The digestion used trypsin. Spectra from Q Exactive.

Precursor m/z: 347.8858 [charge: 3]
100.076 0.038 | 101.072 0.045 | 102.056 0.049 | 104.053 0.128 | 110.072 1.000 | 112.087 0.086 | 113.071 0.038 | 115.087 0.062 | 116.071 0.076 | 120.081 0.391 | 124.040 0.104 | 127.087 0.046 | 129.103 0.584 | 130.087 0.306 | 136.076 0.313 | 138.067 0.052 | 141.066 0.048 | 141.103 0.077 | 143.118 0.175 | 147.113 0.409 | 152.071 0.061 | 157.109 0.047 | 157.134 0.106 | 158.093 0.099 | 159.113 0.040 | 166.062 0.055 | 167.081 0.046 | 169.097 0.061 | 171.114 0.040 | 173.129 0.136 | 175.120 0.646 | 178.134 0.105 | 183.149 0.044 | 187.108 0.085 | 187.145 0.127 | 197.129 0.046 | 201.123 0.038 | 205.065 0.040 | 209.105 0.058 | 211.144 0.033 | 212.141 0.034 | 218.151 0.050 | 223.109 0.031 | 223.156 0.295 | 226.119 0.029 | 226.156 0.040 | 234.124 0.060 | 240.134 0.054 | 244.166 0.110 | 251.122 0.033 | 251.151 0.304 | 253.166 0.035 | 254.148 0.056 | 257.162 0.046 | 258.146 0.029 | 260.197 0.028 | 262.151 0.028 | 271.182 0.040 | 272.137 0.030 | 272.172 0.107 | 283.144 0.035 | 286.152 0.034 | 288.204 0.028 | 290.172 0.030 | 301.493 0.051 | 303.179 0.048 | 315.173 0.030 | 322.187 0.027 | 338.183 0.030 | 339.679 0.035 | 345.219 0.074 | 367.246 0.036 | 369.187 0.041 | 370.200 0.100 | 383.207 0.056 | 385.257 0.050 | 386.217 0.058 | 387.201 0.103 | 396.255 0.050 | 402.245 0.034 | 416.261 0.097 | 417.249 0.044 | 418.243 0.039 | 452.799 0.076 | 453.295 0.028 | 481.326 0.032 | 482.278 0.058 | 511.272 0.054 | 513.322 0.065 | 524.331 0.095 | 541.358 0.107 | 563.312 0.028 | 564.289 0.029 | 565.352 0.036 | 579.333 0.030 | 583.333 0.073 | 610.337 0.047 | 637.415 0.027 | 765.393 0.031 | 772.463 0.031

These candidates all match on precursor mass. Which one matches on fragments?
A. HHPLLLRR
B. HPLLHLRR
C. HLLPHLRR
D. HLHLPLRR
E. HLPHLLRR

D, namely HLHLPLRR.

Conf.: 98%
Ions assigned: 110.072 -> Imm-H | 112.087 -> Imm-R-NH3 | 157.109 -> y1-H2O | 158.093 -> y1-NH3 | 175.120 -> y1 | 223.156 -> a2 | 251.151 -> b2 | 271.182 -> y4++ | 367.246 -> int. PLR | 370.200 -> b3-H2O | 396.255 -> y6++ | 452.799 -> y7++ | 524.331 -> y4-NH3 | 541.358 -> y4 | 637.415 -> y5-NH3